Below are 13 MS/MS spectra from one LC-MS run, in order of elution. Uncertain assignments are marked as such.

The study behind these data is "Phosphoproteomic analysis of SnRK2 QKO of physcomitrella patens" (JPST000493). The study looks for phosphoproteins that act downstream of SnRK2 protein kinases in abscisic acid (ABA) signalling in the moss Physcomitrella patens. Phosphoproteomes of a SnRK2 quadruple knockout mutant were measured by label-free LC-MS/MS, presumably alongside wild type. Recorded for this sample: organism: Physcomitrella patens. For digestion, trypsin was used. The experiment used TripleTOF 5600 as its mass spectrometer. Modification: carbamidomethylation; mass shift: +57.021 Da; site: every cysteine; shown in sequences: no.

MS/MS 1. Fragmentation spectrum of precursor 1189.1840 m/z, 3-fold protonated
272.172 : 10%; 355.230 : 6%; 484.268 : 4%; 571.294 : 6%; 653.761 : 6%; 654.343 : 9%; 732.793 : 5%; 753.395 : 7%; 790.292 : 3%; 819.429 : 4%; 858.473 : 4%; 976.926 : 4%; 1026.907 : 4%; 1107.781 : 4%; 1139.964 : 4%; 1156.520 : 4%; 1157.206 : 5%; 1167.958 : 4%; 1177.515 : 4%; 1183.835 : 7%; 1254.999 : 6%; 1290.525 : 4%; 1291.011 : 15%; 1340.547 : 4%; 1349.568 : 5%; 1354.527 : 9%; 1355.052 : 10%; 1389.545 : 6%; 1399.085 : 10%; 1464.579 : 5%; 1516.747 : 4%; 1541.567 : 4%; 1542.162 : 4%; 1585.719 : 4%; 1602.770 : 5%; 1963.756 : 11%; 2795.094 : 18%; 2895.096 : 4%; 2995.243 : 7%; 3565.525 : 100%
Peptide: LLQESTVSGAADNQTSPSAEDGTCY[Phospho]ETSARSPR
Confidence in the match: low
Also possible: LLQESTVSGAADNQTSPSAEDGTCYETSARS[Phospho]PR, very low; LLQESTVSGAADNQTSPSAEDGTCYETS[Phospho]ARSPR, very low
The fragments leave the site open.
Peak annotations for the leading candidate: 272.172 is y2, 653.761 is y10++, 1464.579 is y12, 732.793 is y12++, 790.292 is y13++, 1963.756 is y17, 1254.999 is y22++, 1290.525 is y23++, 1354.527 is y25++, 2795.094 is y26, 2995.243 is y28, 355.230 is b3, 484.268 is b4, 571.294 is b5, 858.473 is b8, 1602.770 is b16, 1389.545 is y11-H2O, 654.343 is b6-H2O, 753.395 is b7-H2O, 1585.719 is b16-NH3, 1156.520 is prec-H3PO4+++, 3565.525 is prec

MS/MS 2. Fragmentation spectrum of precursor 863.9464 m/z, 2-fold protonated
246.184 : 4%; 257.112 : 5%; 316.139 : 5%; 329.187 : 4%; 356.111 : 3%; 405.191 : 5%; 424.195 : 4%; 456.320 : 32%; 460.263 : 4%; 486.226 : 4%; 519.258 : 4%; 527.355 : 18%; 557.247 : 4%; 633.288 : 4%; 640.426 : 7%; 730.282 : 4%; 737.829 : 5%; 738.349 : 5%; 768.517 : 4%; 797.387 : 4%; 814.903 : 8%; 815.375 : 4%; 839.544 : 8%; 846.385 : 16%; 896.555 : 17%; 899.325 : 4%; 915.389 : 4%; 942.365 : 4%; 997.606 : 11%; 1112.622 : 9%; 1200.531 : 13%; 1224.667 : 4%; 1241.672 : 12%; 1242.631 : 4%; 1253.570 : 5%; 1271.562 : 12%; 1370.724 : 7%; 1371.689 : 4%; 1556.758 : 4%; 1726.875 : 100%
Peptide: VAGEEEDTGAQIAPIVK
Confidence in the match: high
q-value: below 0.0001
Peak annotations: 246.184 is y2, 456.320 is y4, 527.355 is y5, 839.544 is y8, 896.555 is y9, 997.606 is y10, 1112.622 is y11, 1241.672 is y12, 1370.724 is y13, 1556.758 is y15, 486.226 is b5, 730.282 is b7, 1200.531 is b12, 1271.562 is b13, 1224.667 is y12-NH3, 1253.570 is b13-H2O, 1726.875 is prec

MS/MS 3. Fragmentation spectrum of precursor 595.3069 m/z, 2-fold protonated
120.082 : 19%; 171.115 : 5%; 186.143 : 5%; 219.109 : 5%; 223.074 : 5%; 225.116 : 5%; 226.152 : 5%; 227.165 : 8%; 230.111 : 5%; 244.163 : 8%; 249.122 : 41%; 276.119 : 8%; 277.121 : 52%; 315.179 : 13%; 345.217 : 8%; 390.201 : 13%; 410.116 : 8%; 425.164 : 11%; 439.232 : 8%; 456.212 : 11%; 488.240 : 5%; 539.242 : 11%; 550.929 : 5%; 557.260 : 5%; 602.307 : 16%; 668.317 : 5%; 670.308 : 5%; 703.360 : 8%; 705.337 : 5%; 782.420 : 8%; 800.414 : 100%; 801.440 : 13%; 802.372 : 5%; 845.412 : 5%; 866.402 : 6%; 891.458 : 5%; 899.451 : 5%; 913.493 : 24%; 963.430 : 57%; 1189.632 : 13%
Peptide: FEIPTQETPK
Confidence in the match: high
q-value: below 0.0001
Peak annotations: 244.163 is y2, 345.217 is y3, 602.307 is y5, 703.360 is y6, 800.414 is y7, 913.493 is y8, 277.121 is b2, 390.201 is b3, 845.412 is b7, 226.152 is y2-H2O, 249.122 is a2, 230.111 is internal TQ, 120.082 is imm F

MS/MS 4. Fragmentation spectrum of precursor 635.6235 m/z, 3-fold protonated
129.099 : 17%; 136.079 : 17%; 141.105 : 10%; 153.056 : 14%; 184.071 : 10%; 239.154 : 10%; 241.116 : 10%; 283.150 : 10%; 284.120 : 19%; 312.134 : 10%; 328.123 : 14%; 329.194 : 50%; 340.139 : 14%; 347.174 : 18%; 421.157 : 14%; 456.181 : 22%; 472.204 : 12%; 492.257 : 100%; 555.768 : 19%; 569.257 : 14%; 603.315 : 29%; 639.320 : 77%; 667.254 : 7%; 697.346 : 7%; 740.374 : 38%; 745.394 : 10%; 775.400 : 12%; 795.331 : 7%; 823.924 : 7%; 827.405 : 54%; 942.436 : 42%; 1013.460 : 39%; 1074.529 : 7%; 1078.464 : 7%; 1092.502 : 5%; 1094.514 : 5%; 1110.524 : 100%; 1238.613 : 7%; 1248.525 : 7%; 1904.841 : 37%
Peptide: SGNS[Phospho]GALKPADSTFYGPR
Confidence in the match: medium
Also possible: S[Phospho]GNSGALKPADSTFYGPR, very low
The fragments leave the site open.
Peak annotations for the leading candidate: 329.194 is y3, 492.257 is y4, 639.320 is y5, 740.374 is y6, 827.405 is y7, 942.436 is y8, 1013.460 is y9, 1110.524 is y10, 555.768 is y10++, 1238.613 is y11, 667.254 is b7, 795.331 is b8, 1078.464 is b11, 1092.502 is y10-H2O, 328.123 is b4-H3PO4, 456.181 is b6-H3PO4, 569.257 is b7-H3PO4, 1248.525 is b13-H2O, 472.204 is internal PADST

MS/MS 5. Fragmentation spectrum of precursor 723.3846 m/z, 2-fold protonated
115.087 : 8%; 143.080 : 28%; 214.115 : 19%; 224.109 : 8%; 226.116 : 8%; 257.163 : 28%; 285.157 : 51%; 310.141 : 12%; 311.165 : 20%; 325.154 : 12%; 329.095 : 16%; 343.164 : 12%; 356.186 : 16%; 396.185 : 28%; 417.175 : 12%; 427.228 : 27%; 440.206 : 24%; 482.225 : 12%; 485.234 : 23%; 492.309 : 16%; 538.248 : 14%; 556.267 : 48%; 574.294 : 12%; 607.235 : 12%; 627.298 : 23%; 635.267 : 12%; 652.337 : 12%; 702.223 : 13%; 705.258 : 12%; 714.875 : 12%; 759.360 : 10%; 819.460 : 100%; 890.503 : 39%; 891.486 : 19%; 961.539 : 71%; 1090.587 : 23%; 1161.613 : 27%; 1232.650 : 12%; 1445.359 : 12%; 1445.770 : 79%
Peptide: AAAAAAASEALADSKK
Confidence in the match: fairly high
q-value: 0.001
Peak annotations: 1090.587 is y11, 1161.613 is y12, 1232.650 is y13, 652.337 is y14++, 143.080 is b2, 214.115 is b3, 285.157 is b4, 356.186 is b5, 427.228 is b6, 115.087 is a2, 714.875 is prec-NH3++

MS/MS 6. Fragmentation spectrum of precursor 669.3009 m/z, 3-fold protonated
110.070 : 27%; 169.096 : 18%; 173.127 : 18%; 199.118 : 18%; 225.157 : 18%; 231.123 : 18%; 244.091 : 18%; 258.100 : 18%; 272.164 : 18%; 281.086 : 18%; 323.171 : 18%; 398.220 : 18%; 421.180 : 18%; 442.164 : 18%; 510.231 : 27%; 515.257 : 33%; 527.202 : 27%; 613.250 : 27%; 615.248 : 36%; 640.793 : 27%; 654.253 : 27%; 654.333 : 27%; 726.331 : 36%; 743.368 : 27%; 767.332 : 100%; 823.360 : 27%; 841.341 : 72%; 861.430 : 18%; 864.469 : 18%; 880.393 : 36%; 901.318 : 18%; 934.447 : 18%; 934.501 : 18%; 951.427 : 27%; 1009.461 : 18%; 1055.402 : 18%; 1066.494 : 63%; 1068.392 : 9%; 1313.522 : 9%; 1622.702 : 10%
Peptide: IGDHSQELADVDLSSS[Phospho]PR
Confidence in the match: low
Also possible: IGDHSQELADVDLSS[Phospho]SPR, very low; IGDHSQELADVDLS[Phospho]SSPR, very low
The fragments leave the site open.
Peak annotations for the leading candidate: 726.331 is y6, 841.341 is y7, 421.180 is y7++, 510.231 is b5, 767.332 is b7, 1066.494 is b10, 640.793 is b12++, 515.257 is y5-H3PO4, 743.368 is y7-H3PO4, 110.070 is imm H

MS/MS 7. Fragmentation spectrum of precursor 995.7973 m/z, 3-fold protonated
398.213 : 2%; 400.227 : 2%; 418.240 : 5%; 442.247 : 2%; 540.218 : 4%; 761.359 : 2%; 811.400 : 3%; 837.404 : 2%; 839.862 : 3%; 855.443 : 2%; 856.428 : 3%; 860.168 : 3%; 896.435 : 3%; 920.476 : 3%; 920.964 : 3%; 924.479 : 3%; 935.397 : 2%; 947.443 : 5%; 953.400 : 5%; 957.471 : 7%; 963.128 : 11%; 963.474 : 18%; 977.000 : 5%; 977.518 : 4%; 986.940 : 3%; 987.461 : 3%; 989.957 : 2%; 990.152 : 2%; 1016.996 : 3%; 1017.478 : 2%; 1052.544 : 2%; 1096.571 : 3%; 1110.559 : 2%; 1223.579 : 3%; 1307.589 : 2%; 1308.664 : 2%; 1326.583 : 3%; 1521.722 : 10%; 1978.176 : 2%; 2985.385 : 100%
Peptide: KGS[Phospho]PLPSSYTLDSQHIQIPTSQPTS[Phospho]R
Confidence in the match: very low
Also possible: KGS[Phospho]PLPSSYTLDSQHIQIPTSQPT[Phospho]SR, very low; KGSPLPSSY[Phospho]TLDSQHIQIPTSQPTS[Phospho]R, very low
The fragments leave the site open.
Peak annotations for the leading candidate: 540.218 is y4, 953.400 is y8, 1326.583 is b12, 839.862 is b15++, 896.435 is b16++, 1016.996 is b18++, 1223.579 is b22++, 442.247 is y4-H3PO4, 855.443 is y8-H3PO4, 935.397 is y8-H2O, 1096.571 is y10-H3PO4, 1110.559 is b21-H3PO4++, 963.128 is prec-H3PO4+++

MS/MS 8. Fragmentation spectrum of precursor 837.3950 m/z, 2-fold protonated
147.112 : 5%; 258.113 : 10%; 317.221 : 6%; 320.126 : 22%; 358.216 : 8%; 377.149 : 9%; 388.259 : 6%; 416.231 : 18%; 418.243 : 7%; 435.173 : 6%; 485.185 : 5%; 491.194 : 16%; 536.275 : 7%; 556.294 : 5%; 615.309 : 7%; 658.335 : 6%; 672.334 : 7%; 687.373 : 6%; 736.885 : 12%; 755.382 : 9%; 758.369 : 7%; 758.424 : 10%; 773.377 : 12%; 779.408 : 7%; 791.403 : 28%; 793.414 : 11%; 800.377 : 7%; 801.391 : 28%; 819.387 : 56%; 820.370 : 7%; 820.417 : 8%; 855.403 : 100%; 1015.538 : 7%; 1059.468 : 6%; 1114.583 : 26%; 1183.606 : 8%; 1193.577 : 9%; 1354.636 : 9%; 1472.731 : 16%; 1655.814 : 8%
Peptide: TLAESLGM[Oxidation]PPGLGGGPGM[Oxidation]
Confidence in the match: fairly high
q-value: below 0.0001
Peak annotations: 320.126 is y3, 377.149 is y4, 491.194 is y6, 855.403 is y10, 1059.468 is y12, 819.387 is b8, 1183.606 is b12, 801.391 is b8-H2O, 791.403 is a8

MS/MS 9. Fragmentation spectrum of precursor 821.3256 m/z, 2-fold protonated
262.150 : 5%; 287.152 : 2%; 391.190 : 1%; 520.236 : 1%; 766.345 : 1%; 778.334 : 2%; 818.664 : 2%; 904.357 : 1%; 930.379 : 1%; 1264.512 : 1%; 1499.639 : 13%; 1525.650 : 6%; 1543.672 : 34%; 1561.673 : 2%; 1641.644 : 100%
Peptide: FREYTS[Phospho]EEEESR
Confidence in the match: low
Also possible: FREYT[Phospho]SEEEESR, very low
The fragments leave the site open.
Peak annotations for the leading candidate: 262.150 is y2, 391.190 is y3, 520.236 is y4, 778.334 is y6, 287.152 is b2-NH3, 766.345 is b6-H3PO4, 1641.644 is prec

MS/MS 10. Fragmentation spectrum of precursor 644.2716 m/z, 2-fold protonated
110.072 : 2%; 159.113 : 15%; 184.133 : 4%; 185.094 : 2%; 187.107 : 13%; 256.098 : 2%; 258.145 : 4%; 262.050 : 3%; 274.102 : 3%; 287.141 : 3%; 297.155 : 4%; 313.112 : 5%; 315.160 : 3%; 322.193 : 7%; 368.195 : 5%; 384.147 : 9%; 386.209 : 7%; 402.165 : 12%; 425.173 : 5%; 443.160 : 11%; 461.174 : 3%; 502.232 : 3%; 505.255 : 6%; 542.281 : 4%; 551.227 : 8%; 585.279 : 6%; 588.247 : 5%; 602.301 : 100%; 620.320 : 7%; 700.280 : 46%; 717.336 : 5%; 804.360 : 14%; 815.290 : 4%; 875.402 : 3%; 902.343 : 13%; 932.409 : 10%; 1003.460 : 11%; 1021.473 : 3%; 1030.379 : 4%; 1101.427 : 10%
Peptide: SVAGASDPGGS[Phospho]FR
Confidence in the match: high
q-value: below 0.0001
Peak annotations: 322.193 is y2, 700.280 is y6, 902.343 is y8, 1030.379 is y10, 1101.427 is y11, 551.227 is y11++, 187.107 is b2, 258.145 is b3, 315.160 is b4, 386.209 is b5, 505.255 is y5-H3PO4, 602.301 is y6-H3PO4, 717.336 is y7-H3PO4, 804.360 is y8-H3PO4, 443.160 is y8-NH3++, 875.402 is y9-H3PO4, 932.409 is y10-H3PO4, 1003.460 is y11-H3PO4, 502.232 is y11-H3PO4++, 297.155 is b4-H2O, 368.195 is b5-H2O, 159.113 is a2, 274.102 is internal ASD

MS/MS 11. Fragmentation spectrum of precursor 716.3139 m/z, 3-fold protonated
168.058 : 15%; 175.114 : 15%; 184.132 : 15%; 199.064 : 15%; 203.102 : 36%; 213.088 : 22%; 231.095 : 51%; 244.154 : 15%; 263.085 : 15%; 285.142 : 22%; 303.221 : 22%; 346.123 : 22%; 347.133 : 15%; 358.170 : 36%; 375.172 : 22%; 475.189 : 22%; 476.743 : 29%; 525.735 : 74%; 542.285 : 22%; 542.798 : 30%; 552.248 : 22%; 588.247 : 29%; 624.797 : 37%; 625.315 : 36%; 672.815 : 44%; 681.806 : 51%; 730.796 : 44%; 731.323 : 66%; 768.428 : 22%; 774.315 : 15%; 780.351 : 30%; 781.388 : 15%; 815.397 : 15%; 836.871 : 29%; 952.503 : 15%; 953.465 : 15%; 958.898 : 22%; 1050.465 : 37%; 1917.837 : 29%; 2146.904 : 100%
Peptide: TEDEIVPSM[Oxidation]DTQESS[Phospho]VKR
Confidence in the match: low
Also possible: TEDEIVPSM[Oxidation]DTQES[Phospho]SVKR, very low; TEDEIVPSM[Oxidation]DT[Phospho]QESSVKR, very low; TEDEIVPS[Phospho]M[Oxidation]DTQESSVKR, very low
The fragments leave the site open.
Peak annotations for the leading candidate: 285.142 is y4++, 730.796 is y12++, 780.351 is y13++, 836.871 is y14++, 958.898 is y16++, 231.095 is b2, 346.123 is b3, 588.247 is b5, 552.248 is y4-NH3, 681.806 is y12-H3PO4++, 213.088 is b2-H2O, 203.102 is a2, 2146.904 is prec

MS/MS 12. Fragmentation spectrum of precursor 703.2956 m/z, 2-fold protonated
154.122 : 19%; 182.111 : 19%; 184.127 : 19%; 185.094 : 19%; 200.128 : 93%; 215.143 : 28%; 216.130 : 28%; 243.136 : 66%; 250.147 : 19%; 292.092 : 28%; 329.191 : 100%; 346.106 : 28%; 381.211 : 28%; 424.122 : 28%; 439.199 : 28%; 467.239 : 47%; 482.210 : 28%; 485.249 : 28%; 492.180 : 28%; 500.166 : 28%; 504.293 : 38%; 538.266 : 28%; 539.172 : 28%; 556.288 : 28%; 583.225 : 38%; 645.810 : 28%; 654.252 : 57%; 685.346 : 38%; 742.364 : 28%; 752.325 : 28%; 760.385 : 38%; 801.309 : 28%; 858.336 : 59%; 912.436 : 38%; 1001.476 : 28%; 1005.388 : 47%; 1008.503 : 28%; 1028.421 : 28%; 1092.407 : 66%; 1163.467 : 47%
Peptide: LEASM[Oxidation]GFASS[Phospho]PGR
Confidence in the match: fairly high
Also possible: LEASM[Oxidation]GFAS[Phospho]SPGR, very low
The fragments leave the site open.
Peak annotations for the leading candidate: 329.191 is y3, 583.225 is y5, 654.252 is y6, 858.336 is y8, 1005.388 is y9, 1092.407 is y10, 1163.467 is y11, 243.136 is b2, 752.325 is b7, 485.249 is y5-H3PO4, 556.288 is y6-H3PO4, 760.385 is y8-H3PO4, 1028.421 is y10-CH4SO, 215.143 is a2, 292.092 is internal SM[Oxidation]G

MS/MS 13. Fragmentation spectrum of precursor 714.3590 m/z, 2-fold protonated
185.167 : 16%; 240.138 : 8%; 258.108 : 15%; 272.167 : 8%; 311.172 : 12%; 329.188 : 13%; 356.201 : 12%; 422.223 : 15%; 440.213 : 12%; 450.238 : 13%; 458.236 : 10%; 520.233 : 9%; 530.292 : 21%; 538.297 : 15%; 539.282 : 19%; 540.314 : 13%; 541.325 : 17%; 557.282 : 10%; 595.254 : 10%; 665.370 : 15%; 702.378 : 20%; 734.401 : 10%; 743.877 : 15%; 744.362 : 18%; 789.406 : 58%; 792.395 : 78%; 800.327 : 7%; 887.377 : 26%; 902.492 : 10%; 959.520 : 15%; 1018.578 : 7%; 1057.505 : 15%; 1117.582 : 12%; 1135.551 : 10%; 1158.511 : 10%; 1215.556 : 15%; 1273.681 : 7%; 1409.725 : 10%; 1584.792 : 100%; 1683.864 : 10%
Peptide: LVGTGISTAGS[Phospho]TGVK
Confidence in the match: low
Also possible: LVGTGISTAGST[Phospho]GVK, very low
The fragments leave the site open.
Peak annotations for the leading candidate: 887.377 is y9, 1057.505 is y11, 1215.556 is y13, 541.325 is b6, 530.292 is y6-H3PO4, 702.378 is y8-H3PO4, 789.406 is y9-H3PO4, 902.492 is y10-H3PO4, 959.520 is y11-H3PO4, 1117.582 is y13-H3PO4, 185.167 is a2, 665.370 is prec-H3PO4++